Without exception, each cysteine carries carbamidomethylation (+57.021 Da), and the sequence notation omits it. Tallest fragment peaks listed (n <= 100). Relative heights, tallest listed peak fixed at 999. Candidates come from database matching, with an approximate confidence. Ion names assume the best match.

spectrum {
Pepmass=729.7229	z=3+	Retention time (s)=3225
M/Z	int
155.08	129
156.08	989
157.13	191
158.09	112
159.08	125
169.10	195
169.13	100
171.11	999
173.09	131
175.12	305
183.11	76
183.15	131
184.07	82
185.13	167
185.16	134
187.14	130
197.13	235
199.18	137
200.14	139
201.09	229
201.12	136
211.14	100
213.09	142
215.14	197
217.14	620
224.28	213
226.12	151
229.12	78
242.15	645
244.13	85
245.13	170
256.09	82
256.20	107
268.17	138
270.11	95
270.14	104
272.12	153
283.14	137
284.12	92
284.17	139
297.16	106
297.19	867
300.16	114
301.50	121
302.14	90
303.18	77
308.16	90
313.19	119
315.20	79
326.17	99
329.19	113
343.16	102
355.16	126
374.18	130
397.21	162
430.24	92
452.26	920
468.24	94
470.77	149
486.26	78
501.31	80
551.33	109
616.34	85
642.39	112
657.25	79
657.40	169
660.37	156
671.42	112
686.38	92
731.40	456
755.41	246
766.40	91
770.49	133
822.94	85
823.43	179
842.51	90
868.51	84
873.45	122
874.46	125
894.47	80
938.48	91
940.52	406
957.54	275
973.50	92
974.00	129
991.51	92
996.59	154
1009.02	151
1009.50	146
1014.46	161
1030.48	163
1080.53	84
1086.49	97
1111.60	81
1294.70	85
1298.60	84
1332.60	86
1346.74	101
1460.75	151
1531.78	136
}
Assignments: 156.08 -> y1 +H; 284.17 -> y2 +K; 452.26 -> y4 +PA; 551.33 -> y5 +V; 755.41 -> y7 +GF; 868.51 -> y8 +L; 996.59 -> y9 +K; 1460.75 -> y13; 1531.78 -> y14 +A; 766.40 -> y14++; 822.94 -> y15++ +L; 873.45 -> y16++ +T; 973.50 -> y18++ +AE; 1009.02 -> y19++ +A; 171.11 -> b2 +AV; 242.15 -> b3 +A; 313.19 -> b4 +A; 268.17 -> internal-VPA; 272.12 -> internal-AAE; 284.12 -> internal-AET-H2O; 297.19 -> internal-PAK; 300.16 -> internal-LAD; 302.14 -> internal-AET; 974.00 -> y18++ iso1
Call: AVAAETLADAYDKLGFVPAKH (0.99)
Molecular formula: C100H155N25O30 | Explained intensity: 39% | Bonds covered: 14 of 20 | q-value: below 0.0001 | Stretches of unproven order: A1-V2, D9-D12, G15-F16, P18-A19

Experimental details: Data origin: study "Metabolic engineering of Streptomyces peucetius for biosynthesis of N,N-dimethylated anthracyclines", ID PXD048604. Sample from Streptomyces peucetius subsp. caesius. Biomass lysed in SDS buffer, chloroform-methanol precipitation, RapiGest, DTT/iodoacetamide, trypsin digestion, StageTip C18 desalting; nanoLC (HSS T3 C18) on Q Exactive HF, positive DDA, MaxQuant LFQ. The proteins underwent trypsin digestion. MS/MS on Q Exactive HF, fragmentation by HCD.